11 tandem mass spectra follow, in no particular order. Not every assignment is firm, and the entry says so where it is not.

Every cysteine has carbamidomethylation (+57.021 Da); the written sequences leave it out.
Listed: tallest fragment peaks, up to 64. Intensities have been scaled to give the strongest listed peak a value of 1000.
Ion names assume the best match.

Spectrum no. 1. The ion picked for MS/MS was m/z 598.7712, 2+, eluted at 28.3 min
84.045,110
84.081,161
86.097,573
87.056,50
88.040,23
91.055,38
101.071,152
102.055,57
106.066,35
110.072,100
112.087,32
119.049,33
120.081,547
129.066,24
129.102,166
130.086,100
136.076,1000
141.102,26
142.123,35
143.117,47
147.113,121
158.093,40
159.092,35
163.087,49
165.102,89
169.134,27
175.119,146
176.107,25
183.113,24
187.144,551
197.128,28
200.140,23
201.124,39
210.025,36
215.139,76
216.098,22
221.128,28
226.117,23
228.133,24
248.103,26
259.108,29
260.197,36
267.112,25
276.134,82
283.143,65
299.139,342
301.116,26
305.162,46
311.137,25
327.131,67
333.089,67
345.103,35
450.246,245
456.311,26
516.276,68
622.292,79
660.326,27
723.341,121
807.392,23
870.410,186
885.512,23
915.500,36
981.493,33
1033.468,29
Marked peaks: 88.04 imm D, 101.07 internal GA-CO, 112.09 imm R-NH3, 120.08 imm F, 129.07 internal GA, 136.08 imm Y, 158.09 y1-NH3, 175.12 y1, 276.13 internal GAF, 283.14 y5++, 299.14 a2, 301.12 internal GDGA, 305.16 y2-NH3, 311.14 internal YF, 327.13 b2, 450.25 y4, 622.29 y6, 723.34 y7, 870.41 y8, 1033.47 y9
Suggested sequence: YYFTGDGAFR (0.99)
Precursor error: -1.7 ppm; Bonds covered: 7 of 9; Precursor neutral mass: 1195.528 Da; Order not shown by the fragments: G7-F9

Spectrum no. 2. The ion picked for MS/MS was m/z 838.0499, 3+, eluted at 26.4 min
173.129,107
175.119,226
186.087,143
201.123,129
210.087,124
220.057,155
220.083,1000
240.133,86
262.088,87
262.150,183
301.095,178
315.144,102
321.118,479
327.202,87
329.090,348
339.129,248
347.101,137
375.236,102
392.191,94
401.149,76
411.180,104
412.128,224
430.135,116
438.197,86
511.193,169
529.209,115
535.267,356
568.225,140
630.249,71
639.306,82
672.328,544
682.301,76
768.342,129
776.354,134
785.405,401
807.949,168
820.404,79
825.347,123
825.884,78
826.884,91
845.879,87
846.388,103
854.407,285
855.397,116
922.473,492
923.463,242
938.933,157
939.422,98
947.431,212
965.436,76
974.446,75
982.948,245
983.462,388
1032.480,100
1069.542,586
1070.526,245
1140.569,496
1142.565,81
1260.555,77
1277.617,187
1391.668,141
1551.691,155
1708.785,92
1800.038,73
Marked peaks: 173.13 internal TV-CO, 175.12 y1, 201.12 internal TV, 262.15 y2, 315.14 internal AWG, 329.09 b3-H2O, 347.10 b3, 375.24 y3, 411.18 internal LHC, 430.14 b4-H2O, 529.21 b5-H2O, 535.27 y4, 672.33 y5, 776.35 y12++, 785.41 y6, 825.88 y13++, 845.88 y14-NH3++, 846.39 y14-NH3++ iso1, 854.41 y14++, 922.47 y7, 938.93 y15-NH3++, 947.43 y15++, 974.45 y16-NH3++, 982.95 y16++, 1032.48 y17++, 1069.54 y8, 1140.57 y9, 1277.62 y10, 1391.67 y11, 1551.69 y12
Suggested sequence: EGCTVAWGVCNHAFHLHCISR as its M+1 isotope (0.99)
Bonds covered: 18 of 20; Precursor neutral mass: 2511.128 Da (M+1 peak); Order not shown by the fragments: E1-C3

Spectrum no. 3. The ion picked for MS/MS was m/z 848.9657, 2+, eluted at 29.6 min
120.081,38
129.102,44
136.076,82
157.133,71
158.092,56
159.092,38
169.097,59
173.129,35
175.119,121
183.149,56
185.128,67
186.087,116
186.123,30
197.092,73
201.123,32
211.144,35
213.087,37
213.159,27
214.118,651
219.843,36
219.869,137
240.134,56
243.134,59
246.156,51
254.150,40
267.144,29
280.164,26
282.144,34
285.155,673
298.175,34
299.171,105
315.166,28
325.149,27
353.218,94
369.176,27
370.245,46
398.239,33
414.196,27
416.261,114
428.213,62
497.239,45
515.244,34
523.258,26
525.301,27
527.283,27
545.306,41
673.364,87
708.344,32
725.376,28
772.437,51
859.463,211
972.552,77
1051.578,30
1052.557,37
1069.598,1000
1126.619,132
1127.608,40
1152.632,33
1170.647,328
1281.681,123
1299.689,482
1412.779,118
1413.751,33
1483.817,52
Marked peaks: 157.13 internal AI-CO, 158.09 y1-NH3, 173.13 internal IS-CO, 175.12 y1, 183.15 internal PI-CO, 185.13 internal AI, 186.09 internal NA, 186.12 a2, 197.09 b2-NH3, 201.12 internal IS, 211.14 internal PI, 214.12 b2, 243.13 internal IE, 246.16 y2, 267.14 b3-H2O, 280.16 internal PIS-H2O, 285.16 b3, 298.18 internal PIS, 299.17 internal NAI, 315.17 internal SVQ, 370.25 a4, 398.24 b4, 416.26 y4, 428.21 internal NAIE, 525.30 internal PISVQ, 527.28 b5, 545.31 y5, 673.36 y6, 725.38 b7, 772.44 y7, 859.46 y8, 972.55 y9, 1051.58 y10-H2O, 1069.60 y10, 1152.63 b11, 1170.65 y11, 1281.68 b12, 1299.69 y12, 1412.78 y13, 1483.82 y14
Suggested sequence: VNAIETPISVQEAVAR (0.99)
Precursor error: +0.8 ppm; Bonds covered: 13 of 15; Precursor neutral mass: 1695.917 Da; Order not shown by the fragments: V1-N2, A13-V14

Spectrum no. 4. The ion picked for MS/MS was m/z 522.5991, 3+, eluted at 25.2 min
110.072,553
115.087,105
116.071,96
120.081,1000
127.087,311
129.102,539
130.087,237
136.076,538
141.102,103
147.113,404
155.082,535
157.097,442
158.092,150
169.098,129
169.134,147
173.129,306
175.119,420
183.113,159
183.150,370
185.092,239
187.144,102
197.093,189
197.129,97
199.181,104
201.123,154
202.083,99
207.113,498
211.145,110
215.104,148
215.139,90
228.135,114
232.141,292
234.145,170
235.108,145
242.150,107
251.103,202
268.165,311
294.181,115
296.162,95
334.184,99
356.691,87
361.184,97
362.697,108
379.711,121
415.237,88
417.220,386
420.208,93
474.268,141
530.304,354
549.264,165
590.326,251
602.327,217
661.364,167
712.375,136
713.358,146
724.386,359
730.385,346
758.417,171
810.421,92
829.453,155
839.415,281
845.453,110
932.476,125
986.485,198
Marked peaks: 110.07 imm H, 120.08 imm F, 157.10 a2, 158.09 y1-NH3, 175.12 y1, 185.09 b2, 268.17 internal GPI, 334.18 y6++, 362.70 y7++, 417.22 y4, 420.21 y8++, 530.30 y5, 549.26 y10-NH3++, 724.39 y7, 839.42 y8, 986.49 y9
Suggested sequence: SPGPIQFN(deam)GHLGNAR (0.99)
Precursor error: +0.5 ppm; Bonds covered: 8 of 14; Precursor neutral mass: 1564.775 Da; Order not shown by the fragments: S1-P2, G3-Q6, G12-A14

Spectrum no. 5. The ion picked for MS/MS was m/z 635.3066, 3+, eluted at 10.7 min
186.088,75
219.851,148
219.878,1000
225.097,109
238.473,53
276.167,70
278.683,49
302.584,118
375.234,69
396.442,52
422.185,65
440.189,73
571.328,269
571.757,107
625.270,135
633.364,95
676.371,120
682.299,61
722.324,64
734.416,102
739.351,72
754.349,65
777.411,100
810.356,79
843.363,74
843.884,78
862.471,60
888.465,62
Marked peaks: 225.10 b2, 276.17 y2, 375.23 y3, 422.19 b4-H2O, 440.19 b4, 625.27 b6, 682.30 b7, 810.36 b8, 888.47 y8-NH3
Suggested sequence: HSQSGQGQSTQ(deam)TGSRVTR as its M+1 isotope (0.60); alternatively HSQSGQGQ(deam)STQTGSRVTR as its M+1 isotope (0.10); alternatively HSQSGQGQSTQTGSRVTR as its M+2 isotope (0.05); alternatively another sequence or form (0.25)
The extra dalton could be deamidation or an isotope peak.
Precursor neutral mass: 1902.898 Da (M+1 peak)

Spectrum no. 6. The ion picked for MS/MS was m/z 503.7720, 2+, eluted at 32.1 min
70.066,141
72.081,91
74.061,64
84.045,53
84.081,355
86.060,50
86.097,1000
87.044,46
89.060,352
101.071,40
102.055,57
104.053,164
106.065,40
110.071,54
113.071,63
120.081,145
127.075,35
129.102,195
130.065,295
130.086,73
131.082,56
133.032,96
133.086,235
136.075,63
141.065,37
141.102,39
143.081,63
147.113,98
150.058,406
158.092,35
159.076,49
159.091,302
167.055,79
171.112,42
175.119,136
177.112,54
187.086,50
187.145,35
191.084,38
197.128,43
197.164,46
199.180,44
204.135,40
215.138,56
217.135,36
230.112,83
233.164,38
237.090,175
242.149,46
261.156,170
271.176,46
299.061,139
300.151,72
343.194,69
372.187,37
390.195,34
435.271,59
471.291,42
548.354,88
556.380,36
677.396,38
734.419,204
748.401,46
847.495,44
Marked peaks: 74.06 imm T, 84.05 imm Q-NH3, 84.08 imm K-NH3, 86.10 imm L/I, 101.07 imm Q, 104.05 imm M, 150.06 y1, 159.09 imm W, 237.09 y2, 471.29 b4
Suggested sequence: KTQLLWSM (0.35); alternatively another sequence or form (0.65)
Precursor neutral mass: 1005.529 Da

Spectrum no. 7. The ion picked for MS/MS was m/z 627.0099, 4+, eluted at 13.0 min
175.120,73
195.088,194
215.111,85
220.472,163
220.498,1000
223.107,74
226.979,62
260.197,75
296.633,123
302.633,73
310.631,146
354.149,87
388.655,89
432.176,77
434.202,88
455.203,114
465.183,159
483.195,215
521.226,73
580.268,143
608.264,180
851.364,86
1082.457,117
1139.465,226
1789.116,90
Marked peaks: 175.12 y1, 195.09 b2, 215.11 y2-NH3, 310.63 b7++, 354.15 b8++, 388.66 b9-H2O++, 432.18 b10-H2O++, 434.20 y4, 455.20 a6, 465.18 b6-H2O, 483.20 b6, 521.23 y5, 608.26 y6, 851.36 y8, 1082.46 y11, 1139.47 y12
Suggested sequence: HGSGSGHSSSYGQHGSGSGWSSS(fo)SGR (0.20); alternatively HGSGSGHSSSYGQHGSGSGWSSSS(fo)GR (0.20); alternatively another sequence or form (0.60)
The doubt is over which residue is modified.
Precursor neutral mass: 2504.010 Da

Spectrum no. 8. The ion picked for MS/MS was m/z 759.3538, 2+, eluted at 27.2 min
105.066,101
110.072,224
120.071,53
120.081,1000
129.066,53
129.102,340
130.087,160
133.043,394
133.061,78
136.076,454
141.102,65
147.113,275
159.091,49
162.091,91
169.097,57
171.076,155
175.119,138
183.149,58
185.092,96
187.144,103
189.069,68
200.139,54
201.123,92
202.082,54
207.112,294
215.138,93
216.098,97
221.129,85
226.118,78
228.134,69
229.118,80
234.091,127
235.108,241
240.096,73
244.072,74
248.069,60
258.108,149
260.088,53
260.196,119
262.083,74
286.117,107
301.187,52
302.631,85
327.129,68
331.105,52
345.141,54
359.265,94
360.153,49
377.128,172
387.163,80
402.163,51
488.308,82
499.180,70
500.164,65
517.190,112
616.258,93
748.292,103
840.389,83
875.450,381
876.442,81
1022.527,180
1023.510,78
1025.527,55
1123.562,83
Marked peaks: 120.08 imm F, 129.10 y1-H2O, 130.09 y1-NH3, 133.04 imm C(cam), 147.11 y1, 207.11 a2, 235.11 b2, 260.09 internal N(deam)GS, 260.20 y2, 327.13 internal SQE-H2O, 345.14 internal SQE, 359.27 y3, 377.13 b3-H2O, 402.16 internal GSQE, 488.31 y4, 875.45 y8, 1022.53 y9, 1123.56 y10
Suggested sequence: FSCTFN(deam)GSQEVLK (0.85); alternatively FSCTFNGSQ(deam)EVLK (0.10)
The doubt is over which residue is modified.
Precursor error: +4.1 ppm; Bonds covered: 8 of 12; Precursor neutral mass: 1516.693 Da; Order not shown by the fragments: F1-S2, N6-Q9

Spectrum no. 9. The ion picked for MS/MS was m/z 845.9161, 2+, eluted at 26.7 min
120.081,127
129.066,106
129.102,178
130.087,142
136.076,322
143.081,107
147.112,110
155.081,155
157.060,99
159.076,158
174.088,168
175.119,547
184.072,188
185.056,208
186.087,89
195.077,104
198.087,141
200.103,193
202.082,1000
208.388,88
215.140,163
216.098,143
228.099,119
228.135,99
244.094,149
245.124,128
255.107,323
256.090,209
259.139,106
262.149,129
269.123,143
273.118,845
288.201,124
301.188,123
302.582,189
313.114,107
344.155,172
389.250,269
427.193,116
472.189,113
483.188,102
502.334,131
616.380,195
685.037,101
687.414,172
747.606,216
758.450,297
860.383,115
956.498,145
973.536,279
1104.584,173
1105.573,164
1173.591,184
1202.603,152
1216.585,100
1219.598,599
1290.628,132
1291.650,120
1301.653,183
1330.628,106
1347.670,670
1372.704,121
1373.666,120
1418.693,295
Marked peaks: 129.07 internal AG, 143.08 internal AA, 159.08 internal SA, 174.09 a2, 175.12 y1, 184.07 b2-H2O, 185.06 b2-NH3, 186.09 internal AN, 198.09 internal QS-H2O, 200.10 internal AAG, 202.08 b2, 215.14 internal IT, 216.10 internal QS, 228.14 internal NI, 244.09 internal GAS(fo), 245.12 a3, 255.11 b3-H2O, 256.09 b3-NH3, 273.12 b3, 288.20 y2, 344.16 b4, 389.25 y3, 502.33 y4, 616.38 y5, 687.41 y6, 758.45 y7, 956.50 y9-NH3, 973.54 y9, 1104.58 y10, 1202.60 y11-NH3, 1219.60 y11, 1290.63 y12, 1330.63 y13-NH3, 1347.67 y13, 1418.69 y14
Suggested sequence: NSAAGAS(fo)MQSAANITLR (0.90)
Precursor error: +4.3 ppm; Bonds covered: 14 of 16; Precursor neutral mass: 1689.818 Da; Order not shown by the fragments: N1-S2, Q9-S10

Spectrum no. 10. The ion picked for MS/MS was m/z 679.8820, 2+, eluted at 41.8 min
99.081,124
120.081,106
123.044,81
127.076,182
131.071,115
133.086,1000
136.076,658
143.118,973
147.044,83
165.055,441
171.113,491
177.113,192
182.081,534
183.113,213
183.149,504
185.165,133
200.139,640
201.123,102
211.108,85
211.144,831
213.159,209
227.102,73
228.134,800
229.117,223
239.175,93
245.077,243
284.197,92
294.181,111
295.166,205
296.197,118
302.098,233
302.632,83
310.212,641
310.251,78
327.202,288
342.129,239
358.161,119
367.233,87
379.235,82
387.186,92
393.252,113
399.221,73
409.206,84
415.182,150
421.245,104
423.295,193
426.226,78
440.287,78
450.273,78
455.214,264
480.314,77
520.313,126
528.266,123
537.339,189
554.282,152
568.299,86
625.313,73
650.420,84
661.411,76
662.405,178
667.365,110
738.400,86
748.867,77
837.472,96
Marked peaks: 136.08 imm Y, 143.12 a2, 171.11 b2, 182.08 y1, 284.20 b3, 295.17 y2, 310.21 internal PIV, 327.20 internal VLN, 342.13 internal DEP, 358.16 internal IDE, 399.22 b4, 409.21 y3, 423.30 internal PIVL, 440.29 internal IVLN, 455.21 internal IDEP, 528.27 b5, 537.34 internal PIVLN, 625.31 b6, 650.42 internal PIVLNI, 738.40 b7, 837.47 b8
Suggested sequence: GIIDEPIVLNIY (0.99)
Precursor error: +0.1 ppm; Bonds covered: 10 of 11; Precursor neutral mass: 1357.749 Da; Order not shown by the fragments: G1-I2

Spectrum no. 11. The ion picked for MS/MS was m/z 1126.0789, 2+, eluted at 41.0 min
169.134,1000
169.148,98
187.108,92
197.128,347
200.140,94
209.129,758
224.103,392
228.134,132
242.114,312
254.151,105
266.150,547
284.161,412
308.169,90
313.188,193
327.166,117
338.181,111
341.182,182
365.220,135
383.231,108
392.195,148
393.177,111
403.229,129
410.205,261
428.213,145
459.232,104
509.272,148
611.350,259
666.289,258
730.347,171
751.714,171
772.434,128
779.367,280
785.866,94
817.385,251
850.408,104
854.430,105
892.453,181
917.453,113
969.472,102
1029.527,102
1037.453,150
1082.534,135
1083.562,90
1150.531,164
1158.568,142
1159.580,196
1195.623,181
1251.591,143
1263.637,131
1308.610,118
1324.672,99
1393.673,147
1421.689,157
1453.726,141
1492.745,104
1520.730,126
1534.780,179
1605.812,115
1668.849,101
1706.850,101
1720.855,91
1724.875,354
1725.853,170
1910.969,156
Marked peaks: 224.10 b3-H2O, 242.11 b3, 266.15 internal SPV-H2O, 284.16 internal SPV, 308.17 internal HGI, 313.19 a4, 341.18 b4, 383.23 internal PVSV, 410.21 b5-H2O, 428.21 b5, 509.27 b6-H2O, 611.35 y6, 854.43 y8, 969.47 y9, 1082.53 y10, 1195.62 y11, 1324.67 y12, 1453.73 y13, 1706.85 y16-H2O, 1724.88 y16, 1910.97 y18
Suggested sequence: GSPVSVGTLEELIDENHGIIAT (0.99)
Precursor error: +2.3 ppm; Bonds covered: 11 of 21; Precursor neutral mass: 2250.143 Da; Order not shown by the fragments: G1-P3, G7-L9, E15-N16, H17-T22

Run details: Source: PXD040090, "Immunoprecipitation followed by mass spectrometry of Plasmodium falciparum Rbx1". Biological source: Plasmodium falciparum 3D7. The sample: genotype: episomal PfRbx1-myc expression; treatment: Myc-Trap immunoprecipitation; extract: anti-Myc immunoprecipitate eluate. The peptides result from digestion with trypsin. Acquisition details: instrument Q Exactive HF, fragmentation HCD.